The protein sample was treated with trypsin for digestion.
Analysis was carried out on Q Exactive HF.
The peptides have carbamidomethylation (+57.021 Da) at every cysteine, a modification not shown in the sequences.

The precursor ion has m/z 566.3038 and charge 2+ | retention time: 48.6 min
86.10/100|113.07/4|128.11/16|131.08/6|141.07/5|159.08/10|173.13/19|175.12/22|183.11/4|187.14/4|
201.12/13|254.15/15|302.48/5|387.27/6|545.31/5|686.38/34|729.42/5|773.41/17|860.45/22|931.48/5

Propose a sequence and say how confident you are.
1) GTLSSPSDLVR | 99%

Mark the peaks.
m/z 86.10: imm(L/I)
m/z 131.08: a2
m/z 141.07: b2-H2O
m/z 159.08: b2
m/z 173.13: internal LS-CO
m/z 175.12: y1
m/z 183.11: internal LS-H2O
m/z 201.12: internal LS
m/z 254.15: b3-H2O
m/z 387.27: y3
m/z 686.38: y6
m/z 773.41: y7
m/z 860.45: y8

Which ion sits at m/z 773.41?
The peak at m/z 773.41 belongs to y7, i.e. the last 7 residues (SPSDLVR), charge 1+.